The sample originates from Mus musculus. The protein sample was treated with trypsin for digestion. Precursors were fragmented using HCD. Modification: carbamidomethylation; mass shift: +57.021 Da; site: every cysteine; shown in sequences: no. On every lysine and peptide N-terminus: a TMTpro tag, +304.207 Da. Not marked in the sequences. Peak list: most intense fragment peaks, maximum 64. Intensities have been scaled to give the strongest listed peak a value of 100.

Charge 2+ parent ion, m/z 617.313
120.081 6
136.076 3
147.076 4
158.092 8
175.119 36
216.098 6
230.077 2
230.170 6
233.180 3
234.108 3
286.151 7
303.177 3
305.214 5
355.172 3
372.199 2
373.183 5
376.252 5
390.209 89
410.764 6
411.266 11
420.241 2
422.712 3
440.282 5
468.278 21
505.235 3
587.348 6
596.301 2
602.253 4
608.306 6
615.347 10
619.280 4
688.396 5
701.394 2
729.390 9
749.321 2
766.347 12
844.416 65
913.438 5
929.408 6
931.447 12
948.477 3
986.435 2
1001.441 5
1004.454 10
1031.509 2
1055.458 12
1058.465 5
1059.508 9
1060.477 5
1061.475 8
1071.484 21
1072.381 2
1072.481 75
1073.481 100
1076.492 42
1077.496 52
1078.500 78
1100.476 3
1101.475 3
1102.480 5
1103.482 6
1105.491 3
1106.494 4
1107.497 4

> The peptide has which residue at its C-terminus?
That is arginine (R).

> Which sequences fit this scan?
YFNDSQR
Confidence in the match: 99%
Other possibilities: none

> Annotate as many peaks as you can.
120.08 -> immonium F, 136.08 -> immonium Y, 158.09 -> y1-NH3, 175.12 -> y1, 286.15 -> y2-NH3, 303.18 -> y2, 305.21 -> intact tag, 372.20 -> y3-H2O, 373.18 -> y3-NH3, 390.21 -> y3, 440.28 -> a1, 468.28 -> b1, 505.24 -> y4, 587.35 -> a2, 602.25 -> y5-NH3, 608.31 -> prec-H2O++, 615.35 -> b2, 619.28 -> y5, 701.39 -> a3, 729.39 -> b3, 749.32 -> y6-NH3, 766.35 -> y6, 844.42 -> b4, 913.44 -> b5-H2O, 931.45 -> b5, 1031.51 -> a6, 1059.51 -> b6

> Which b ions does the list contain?
b1, b2, b3, b4, b5 and b6.